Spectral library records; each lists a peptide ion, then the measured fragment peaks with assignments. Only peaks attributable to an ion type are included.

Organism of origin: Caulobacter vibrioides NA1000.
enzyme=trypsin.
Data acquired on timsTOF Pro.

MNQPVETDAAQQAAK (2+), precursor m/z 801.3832
243.106   10 "int. NQ"
246.090   14 "b2"
346.152   4 "a3"
357.119   15 "b3-NH3"
374.147   45 "b3"
417.244   10 "y4"
454.175   5 "b4-NH3"
471.195   4 "b4"
542.245   4 "int. PVETD"
545.301   12 "y5"
553.240   8 "b5-NH3"
570.269   12 "b5"
606.296   3 "y12-NH3++"
616.339   4 "y6"
678.837   10 "y13++"
682.290   6 "b6-NH3"
687.371   8 "y7"
699.306   8 "b6"
735.871   4 "y14++"
792.868   17 "precursor-NH3++"
903.456   20 "y9"
1032.492   19 "y10"
1131.567   17 "y11"
1228.618   100 "y12"
1338.660   39 "y13-H2O"
Reliability: very strong, 99%

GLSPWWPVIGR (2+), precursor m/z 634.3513
240.136   4 "b3-H2O"
284.141   20 "int. PW"
337.184   4 "b4-H2O"
371.173   5 "int. SPW"
444.293   4 "y4"
457.261   4 "y7++"
470.219   6 "int. PWW"
505.783   36 "y8++"
541.346   100 "y5"
549.300   9 "y9++"
727.425   46 "y6"
913.510   10 "y7"
914.510   11 "y7 isotope"
1010.557   41 "y8"
Reliability: very strong, 99%